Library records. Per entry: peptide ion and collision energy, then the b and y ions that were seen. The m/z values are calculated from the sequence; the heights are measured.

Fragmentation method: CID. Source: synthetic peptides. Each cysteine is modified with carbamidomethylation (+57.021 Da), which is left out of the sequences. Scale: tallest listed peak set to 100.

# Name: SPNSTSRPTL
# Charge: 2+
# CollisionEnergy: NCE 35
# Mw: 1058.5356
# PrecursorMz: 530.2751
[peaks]
185.0921   34 "b2"
233.1496   7 "y2"
299.1350   7 "b3"
330.2024   56 "y3"
381.2112   2 "y7++"
386.1670   27 "b4"
414.2039   15 "b8++"
438.2327   20 "y8++"
464.7278   54 "b9++"
486.3035   100 "y4"
487.2147   27 "b5"
573.3355   90 "y5"
574.2467   24 "b6"
674.3832   80 "y6"
730.3478   68 "b7"
761.4152   63 "y7"
875.4581   49 "y8"
928.4483   2 "b9"

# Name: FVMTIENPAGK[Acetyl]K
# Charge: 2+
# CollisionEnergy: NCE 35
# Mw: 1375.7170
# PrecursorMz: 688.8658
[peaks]
247.1441   10 "b2"
317.2183   3 "y2"
374.2398   7 "y3"
378.1846   5 "b3"
445.2769   3 "y4"
449.7533   2 "y8++"
479.2323   11 "b4"
500.2771   3 "y9++"
542.3297   27 "y5"
565.7974   41 "y10++"
592.3163   19 "b5"
615.3315   4 "y11++"
656.3726   47 "y6"
721.3589   16 "b6"
785.4152   100 "y7"
835.4019   12 "b7"
898.4993   25 "y8"
932.4546   1 "b8"
999.5469   31 "y9"
1003.4918   5 "b9"
1060.5132   2 "b10"
1130.5874   27 "y10"
1230.6188   16 "b11"

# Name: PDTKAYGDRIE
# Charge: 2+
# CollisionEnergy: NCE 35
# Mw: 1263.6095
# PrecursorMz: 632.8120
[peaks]
213.0870   6 "b2"
261.1445   2 "y2"
314.1347   9 "b3"
367.1794   1 "b7++"
376.6823   2 "y6++"
412.2009   1 "y7++"
417.2456   19 "y3"
424.6929   8 "b8++"
442.2296   12 "b4"
476.2484   7 "y8++"
502.7434   8 "b9++"
513.2667   10 "b5"
526.7722   100 "y9++"
532.2725   8 "y4"
559.2855   36 "b10++"
584.2856   17 "y10++"
589.2940   40 "y5"
676.3301   12 "b6"
733.3515   4 "b7"
752.3574   76 "y6"
823.3945   92 "y7"
848.3785   13 "b8"
951.4894   8 "y8"
1004.4796   2 "b9"
1052.5371   9 "y9"
1117.5636   1 "b10"
1167.5641   2 "y10"

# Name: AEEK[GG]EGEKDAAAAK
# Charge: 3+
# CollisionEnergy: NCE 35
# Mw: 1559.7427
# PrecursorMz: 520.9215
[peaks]
201.0870   14 "b2"
289.1870   1 "y3"
330.1296   2 "b3"
337.6952   3 "y7++"
360.2242   2 "y4"
431.2613   26 "y5"
495.2485   13 "y10++"
508.2382   2 "b8++"
546.2882   5 "y6"
565.7516   3 "b9++"
572.2675   2 "b4"
601.2702   3 "b10++"
616.3175   35 "y11++"
636.7888   2 "b11++"
672.3073   32 "b12++"
674.3832   2 "y7"
680.8388   100 "y12++"
701.3101   4 "b5"
707.8259   4 "b13++"
745.3601   8 "y13++"
887.3741   2 "b7"

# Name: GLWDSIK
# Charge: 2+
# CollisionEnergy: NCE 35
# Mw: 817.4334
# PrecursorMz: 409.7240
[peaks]
147.1128   1 "y1"
171.1128   21 "b2"
324.6712   13 "y5++"
347.2289   1 "y3"
357.1921   3 "b3"
381.2133   2 "y6++"
462.2558   9 "y4"
559.2511   2 "b5"
648.3351   100 "y5"
672.3351   2 "b6"

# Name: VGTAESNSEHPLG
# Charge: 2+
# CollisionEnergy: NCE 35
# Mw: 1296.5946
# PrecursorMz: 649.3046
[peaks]
258.1448   6 "b3"
286.1761   27 "y3"
329.1819   4 "b4"
377.1799   4 "y7++"
423.2350   17 "y4"
458.2245   15 "b5"
485.2173   4 "y9++"
506.7202   2 "b10++"
520.7358   4 "y10++"
545.2566   6 "b6"
552.2776   12 "y5"
555.2465   8 "b11++"
571.2596   33 "y11++"
599.7704   8 "y12++"
611.7886   56 "b12++"
639.3097   17 "y6"
659.2995   2 "b7"
746.3315   2 "b8"
753.3526   29 "y7"
840.3846   100 "y8"
875.3741   6 "b9"
969.4272   62 "y9"
1012.4330   42 "b10"
1040.4644   25 "y10"
1141.5120   4 "y11"
1198.5334   4 "y12"

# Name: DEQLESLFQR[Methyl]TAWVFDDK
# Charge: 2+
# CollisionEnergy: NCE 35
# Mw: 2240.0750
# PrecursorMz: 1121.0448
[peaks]
373.1354   6 "b3"
377.1667   8 "y3"
486.2195   9 "b4"
524.2351   68 "y4"
615.2620   12 "b5"
623.3035   43 "y5"
630.8146   6 "b10++"
640.3251   1 "y10++"
681.3384   10 "b11++"
702.2941   7 "b6"
713.8593   3 "y11++"
716.8570   9 "b12++"
770.4014   9 "y12++"
809.3828   47 "y6"
809.8966   21 "b13++"
813.9174   13 "y13++"
815.3781   7 "b7"
859.4308   8 "b14++"
878.4387   16 "y14++"
880.4199   23 "y7"
932.9650   10 "b15++"
934.9807   11 "y15++"
962.4465   6 "b8"
981.4677   21 "y8"
990.4785   22 "b16++"
999.0100   29 "y16++"
1047.9919   14 "b17++"
1063.5312   100 "y17++"
1090.5051   25 "b9"
1151.5844   13 "y9"
1260.6219   23 "b10"
1279.6429   14 "y10"
1361.6696   16 "b11"
1426.7114   30 "y11"
1432.7067   58 "b12"
1539.7954   8 "y12"
1618.7860   44 "b13"
1626.8275   17 "y13"
1717.8544   75 "b14"
1755.8701   1 "y14"
1864.9229   13 "b15"
1868.9541   1 "y15"
1979.9497   55 "b16"

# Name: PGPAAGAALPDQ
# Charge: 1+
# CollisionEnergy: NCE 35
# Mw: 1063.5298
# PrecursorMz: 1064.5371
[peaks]
323.1714   4 "b4"
359.1561   4 "y3"
394.2085   6 "b5"
451.2299   3 "b6"
472.2402   1 "y4"
522.2671   11 "b7"
593.3042   31 "b8"
671.3359   2 "y7"
706.3882   100 "b9"
742.3730   2 "y8"
803.4410   3 "b10"
910.4629   7 "y10"
918.4680   37 "b11"

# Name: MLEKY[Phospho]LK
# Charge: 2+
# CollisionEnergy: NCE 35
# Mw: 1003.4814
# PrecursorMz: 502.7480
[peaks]
147.1128   5 "y1"
245.1318   41 "b2"
260.1969   4 "y2"
316.1644   1 "y4++"
373.1532   2 "b5++"
374.1744   18 "b3"
380.6857   20 "y5++"
437.2277   100 "y6++"
631.3215   73 "y4"
745.2990   13 "b5"
760.3641   73 "y5"
858.3831   57 "b6"
873.4481   38 "y6"

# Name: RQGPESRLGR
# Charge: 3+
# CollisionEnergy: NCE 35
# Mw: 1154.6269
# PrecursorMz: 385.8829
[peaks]
175.1190   1 "y1"
232.1404   2 "y2"
285.1670   2 "b2"
294.6824   100 "y5++"
342.1884   4 "b3"
345.2245   4 "y3"
406.2121   2 "b7++"
436.2408   4 "y8++"
491.2649   5 "b9++"
500.2701   7 "y9++"
568.2838   27 "b5"

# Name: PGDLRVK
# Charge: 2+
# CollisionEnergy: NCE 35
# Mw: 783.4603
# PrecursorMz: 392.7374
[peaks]
147.1128   14 "y1"
155.0815   22 "b2"
246.1812   7 "y2"
258.1868   5 "y4++"
270.1085   61 "b3"
315.7003   15 "y5++"
319.6847   11 "b6++"
344.2110   26 "y6++"
383.1925   34 "b4"
402.2823   14 "y3"
515.3664   83 "y4"
539.2936   17 "b5"
630.3933   55 "y5"
638.3621   30 "b6"
687.4148   100 "y6"

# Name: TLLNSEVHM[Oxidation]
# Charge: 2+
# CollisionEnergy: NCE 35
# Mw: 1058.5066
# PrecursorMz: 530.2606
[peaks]
166.0532   2 "y1"
215.1390   41 "b2"
303.1122   12 "y2"
328.2231   14 "b3"
402.1806   14 "y3"
423.1947   30 "y7++"
442.2660   9 "b4"
479.7368   5 "y8++"
618.2552   25 "y5"
658.3406   5 "b6"
732.2981   54 "y6"
757.4091   4 "b7"
845.3822   100 "y7"
894.4680   4 "b8"